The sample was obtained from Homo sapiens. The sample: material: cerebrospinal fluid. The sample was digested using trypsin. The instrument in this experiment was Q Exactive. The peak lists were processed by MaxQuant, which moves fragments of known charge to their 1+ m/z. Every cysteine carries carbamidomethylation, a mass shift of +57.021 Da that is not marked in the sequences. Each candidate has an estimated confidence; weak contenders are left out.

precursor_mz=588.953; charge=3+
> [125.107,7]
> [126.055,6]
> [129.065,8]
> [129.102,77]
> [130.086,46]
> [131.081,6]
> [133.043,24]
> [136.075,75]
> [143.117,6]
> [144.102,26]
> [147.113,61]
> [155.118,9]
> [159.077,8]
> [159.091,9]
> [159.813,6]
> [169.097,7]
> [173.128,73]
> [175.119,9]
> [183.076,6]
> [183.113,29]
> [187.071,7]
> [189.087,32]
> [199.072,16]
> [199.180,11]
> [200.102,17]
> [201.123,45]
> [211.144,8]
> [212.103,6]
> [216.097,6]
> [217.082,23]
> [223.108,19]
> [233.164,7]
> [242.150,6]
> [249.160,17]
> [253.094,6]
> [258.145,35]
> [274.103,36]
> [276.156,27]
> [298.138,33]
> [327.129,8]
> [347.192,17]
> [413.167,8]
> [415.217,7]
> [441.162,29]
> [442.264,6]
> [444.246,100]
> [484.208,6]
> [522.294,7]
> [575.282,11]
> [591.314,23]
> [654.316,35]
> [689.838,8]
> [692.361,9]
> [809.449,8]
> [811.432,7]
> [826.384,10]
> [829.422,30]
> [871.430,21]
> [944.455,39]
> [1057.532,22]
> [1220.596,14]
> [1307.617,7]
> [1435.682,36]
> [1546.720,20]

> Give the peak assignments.
y1 147.113
y2 276.156
y3 347.192
y4 444.246
y5 591.314
y6 692.361
y7 829.422
y7²⁺ 415.217
y8 944.455
y9 1057.532
y10 1220.596
y11 1307.617
y11²⁺ 654.316
y12²⁺ 689.838
y13 1435.682
y15²⁺ 826.384
b2 201.123
y1-H2O 129.102
y1-NH3 130.086
y2-H2O 258.145
y14-H2O 1546.720
b2-H2O 183.113
a2 173.128
internal-GA 129.065
internal-AS-CO 131.081
internal-AS 159.077
internal-PA 169.097
internal-EG 187.071
internal-SE-CO 189.087
internal-SE-H2O 199.072
internal-GAS 216.097
internal-SE 217.082
internal-DH 253.094
internal-SEG 274.103
internal-PAE 298.138
imm. Y 136.075

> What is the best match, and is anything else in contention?
LSEGASYLDHTFPAEK, 99%

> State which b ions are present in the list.
b2.

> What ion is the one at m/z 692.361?
m/z 692.361 is due to y6, that is, the last 6 residues (TFPAEK), charge 1+.